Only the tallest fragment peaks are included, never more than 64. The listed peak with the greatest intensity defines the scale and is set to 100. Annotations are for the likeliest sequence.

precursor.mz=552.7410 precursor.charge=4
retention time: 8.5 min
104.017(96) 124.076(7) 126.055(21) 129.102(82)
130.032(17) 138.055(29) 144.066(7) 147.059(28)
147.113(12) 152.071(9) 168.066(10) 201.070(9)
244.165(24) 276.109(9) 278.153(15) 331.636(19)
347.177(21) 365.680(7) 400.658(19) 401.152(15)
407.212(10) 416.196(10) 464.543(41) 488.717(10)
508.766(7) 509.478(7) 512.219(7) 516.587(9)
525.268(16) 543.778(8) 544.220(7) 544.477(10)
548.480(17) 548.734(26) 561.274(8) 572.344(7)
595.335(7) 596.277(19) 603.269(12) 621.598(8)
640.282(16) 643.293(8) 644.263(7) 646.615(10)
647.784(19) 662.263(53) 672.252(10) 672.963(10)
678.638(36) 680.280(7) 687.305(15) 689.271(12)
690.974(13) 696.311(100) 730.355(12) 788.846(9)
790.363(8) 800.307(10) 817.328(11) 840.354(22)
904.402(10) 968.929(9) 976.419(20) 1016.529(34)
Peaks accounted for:
* 129.102 = y1-H2O
* 147.059 = a1
* 147.113 = y1
* 201.070 = PC internal
* 244.165 = y2
* 331.636 = y6++
* 347.177 = y3
* 400.658 = b7-NH3++
* 401.152 = b3
* 416.196 = PCSK internal
* 464.543 = y13+++
* 488.717 = y9++
* 512.219 = b4-NH3
* 548.480 = prec-NH3++++
* 548.734 = prec-NH3++++ isotope
* 596.277 = y11++
* 603.269 = y17+++
* 644.263 = y6-H2O
* 647.784 = y12++
* 662.263 = y6
* 672.252 = b6-NH3
* 678.638 = y19+++
* 687.305 = y13-H2O++
* 689.271 = b6
* 696.311 = y13++
* 788.846 = y15++
* 790.363 = y7
* 800.307 = b7-NH3
* 817.328 = b7
* 840.354 = y16++
* 904.402 = y17++
* 968.929 = y18++
* 976.419 = y9
Likeliest peptide: C[Propionamide]PEKCGQPCSKGEKPCDCPK
How sure: leaning

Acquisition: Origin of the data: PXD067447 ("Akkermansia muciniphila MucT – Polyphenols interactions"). Material from Akkermansia muciniphila ATCC BAA-835 was analysed. Conditions of this sample: strain: MucT (ATCC BAA-835); material: cells; medium: basal medium; treatment: vehicle control; time: 21 h. Proteins were proteolysed with trypsin. Instrument = Orbitrap Exploris 480; fragmentation = HCD.